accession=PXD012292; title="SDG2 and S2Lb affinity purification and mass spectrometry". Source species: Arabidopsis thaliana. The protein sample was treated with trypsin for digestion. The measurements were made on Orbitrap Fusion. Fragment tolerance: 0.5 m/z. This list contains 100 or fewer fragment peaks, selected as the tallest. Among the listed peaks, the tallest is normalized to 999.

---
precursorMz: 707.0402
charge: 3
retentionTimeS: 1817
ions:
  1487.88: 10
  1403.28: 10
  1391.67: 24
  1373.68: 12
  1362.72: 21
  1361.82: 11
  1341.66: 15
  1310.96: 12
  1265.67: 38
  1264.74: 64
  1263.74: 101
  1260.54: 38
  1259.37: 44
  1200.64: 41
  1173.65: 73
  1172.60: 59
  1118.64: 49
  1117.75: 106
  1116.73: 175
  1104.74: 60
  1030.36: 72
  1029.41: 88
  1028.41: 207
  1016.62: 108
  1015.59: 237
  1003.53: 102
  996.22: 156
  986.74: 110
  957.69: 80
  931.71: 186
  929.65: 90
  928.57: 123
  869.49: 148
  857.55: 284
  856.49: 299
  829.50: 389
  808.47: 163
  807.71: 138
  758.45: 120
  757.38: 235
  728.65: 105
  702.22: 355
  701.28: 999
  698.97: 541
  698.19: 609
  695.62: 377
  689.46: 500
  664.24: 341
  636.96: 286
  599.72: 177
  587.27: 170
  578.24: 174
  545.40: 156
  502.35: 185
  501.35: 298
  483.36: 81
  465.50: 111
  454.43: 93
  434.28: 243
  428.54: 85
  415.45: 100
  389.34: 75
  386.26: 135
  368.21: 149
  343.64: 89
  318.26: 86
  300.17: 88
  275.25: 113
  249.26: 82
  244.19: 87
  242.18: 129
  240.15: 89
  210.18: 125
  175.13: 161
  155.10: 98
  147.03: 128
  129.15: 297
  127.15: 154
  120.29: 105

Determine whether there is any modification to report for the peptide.
No, nothing to report.

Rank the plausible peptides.
1) KEEAGNGAVFTSVTQVPEKK [99%]

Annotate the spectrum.
147.03: y(1) | 275.25: y(2) | 501.35: y(4) | 829.50: y(7) | 415.45: y(7)(2+) | 928.57: y(8) | 1015.59: y(9) | 1116.73: y(10) | 1263.74: y(11) | 1362.72: y(12) | 931.71: y(18)(2+) | 996.22: y(19)(2+) | 664.24: y(19)(3+) | 343.64: b(7)(2+) | 757.38: b(8) | 856.49: b(9) | 1003.53: b(10) | 1104.74: b(11) | 1391.67: b(14) | 129.15: y(1)-H2O | 386.26: y(3)-H2O | 483.36: y(4)-H2O | 240.15: b(2)-H2O | 1173.65: b(12)-H2O | 587.27: b(12)-H2O(2+) | 636.96: b(13)-H2O(2+) | 1373.68: b(14)-H2O | 701.28: prec-H2O(3+) | 758.45: b(8) iso1 | 929.65: y(8) iso1 | 1016.62: y(9) iso1 | 1117.75: y(10) iso1 | 1264.74: y(11) iso1

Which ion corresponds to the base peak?
The annotation at m/z 701.28 is prec-H2O(3+), which stands for the whole peptide after loss of water.

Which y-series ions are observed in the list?
y1, y2, y4, y7, y8, y9, y10, y11, y12, y18 and y19.